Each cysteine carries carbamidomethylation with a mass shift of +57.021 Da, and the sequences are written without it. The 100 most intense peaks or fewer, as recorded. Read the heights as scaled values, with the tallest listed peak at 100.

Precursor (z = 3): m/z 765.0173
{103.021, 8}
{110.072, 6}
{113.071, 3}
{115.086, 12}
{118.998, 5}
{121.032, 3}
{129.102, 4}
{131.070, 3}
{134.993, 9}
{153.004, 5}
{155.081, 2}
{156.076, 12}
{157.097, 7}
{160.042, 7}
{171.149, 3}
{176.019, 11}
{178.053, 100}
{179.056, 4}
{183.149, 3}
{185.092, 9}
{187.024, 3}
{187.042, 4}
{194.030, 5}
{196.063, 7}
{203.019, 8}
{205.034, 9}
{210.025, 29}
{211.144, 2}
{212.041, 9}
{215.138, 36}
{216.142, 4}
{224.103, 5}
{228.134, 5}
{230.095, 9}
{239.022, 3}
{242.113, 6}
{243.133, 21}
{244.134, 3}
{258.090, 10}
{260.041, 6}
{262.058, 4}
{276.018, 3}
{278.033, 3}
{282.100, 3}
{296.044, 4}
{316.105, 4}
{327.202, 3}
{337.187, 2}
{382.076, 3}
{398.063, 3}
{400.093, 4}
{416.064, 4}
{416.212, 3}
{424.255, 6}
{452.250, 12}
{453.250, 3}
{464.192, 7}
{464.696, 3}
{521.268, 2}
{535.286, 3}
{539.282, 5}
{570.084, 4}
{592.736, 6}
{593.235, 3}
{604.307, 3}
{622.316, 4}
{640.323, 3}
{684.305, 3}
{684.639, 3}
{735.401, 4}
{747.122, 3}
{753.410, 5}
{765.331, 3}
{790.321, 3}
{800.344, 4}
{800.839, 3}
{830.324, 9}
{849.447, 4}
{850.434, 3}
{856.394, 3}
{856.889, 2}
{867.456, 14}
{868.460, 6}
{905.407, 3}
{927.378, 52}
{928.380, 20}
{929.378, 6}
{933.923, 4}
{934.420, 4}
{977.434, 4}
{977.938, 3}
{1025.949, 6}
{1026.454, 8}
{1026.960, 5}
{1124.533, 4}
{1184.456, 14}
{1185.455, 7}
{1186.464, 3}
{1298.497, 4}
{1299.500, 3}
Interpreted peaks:
- immonium H, 110.072
- y1, 156.076
- a2, 215.138
- a2 M+1, 216.142
- internal PSG-H2O, 224.103
- internal PSG, 242.113
- b2, 243.133
- y2, 316.105
- internal STIN, 416.212
- internal PSGPI, 452.250
- internal PSGPI M+1, 453.250
- y7^2+, 464.192
- y7^2+ M+1, 464.696
- internal PSGPIS, 539.282
- y9^2+, 592.736
- y9^2+ M+1, 593.235
- y18^3+, 684.305
- y18^3+ M+1, 684.639
- y13^2+, 800.344
- y13^2+ M+1, 800.839
- y6, 830.324
- y15^2+, 905.407
- y7, 927.378
- y7 M+1, 928.380
- y7 M+2, 929.378
- y16^2+, 933.923
- y16^2+ M+1, 934.420
- y17^2+, 977.434
- y17^2+ M+1, 977.938
- y18^2+, 1025.949
- y18^2+ M+1, 1026.454
- y18^2+ M+2, 1026.960
- y9, 1184.456
- y9 M+1, 1185.455
- y9 M+2, 1186.464
- y10, 1298.497
- y10 M+1, 1299.500
Candidates:
1. LEPSGPISTINPCPPCKECH (confidence 0.99)
Modifications: only the fixed ones; Intensity explained: 42%; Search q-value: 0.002; Termini: one end was not made by the enzyme

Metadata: Sampled organism(s): Mus musculus. Experimental condition: strain: C57BL/6; material: testis lysate; treatment: control mouse IgG immunoprecipitation; extract: co-immunoprecipitation on Protein G beads. The peptides result from digestion with trypsin. Fragmentation: HCD; instrument: Q Exactive HF.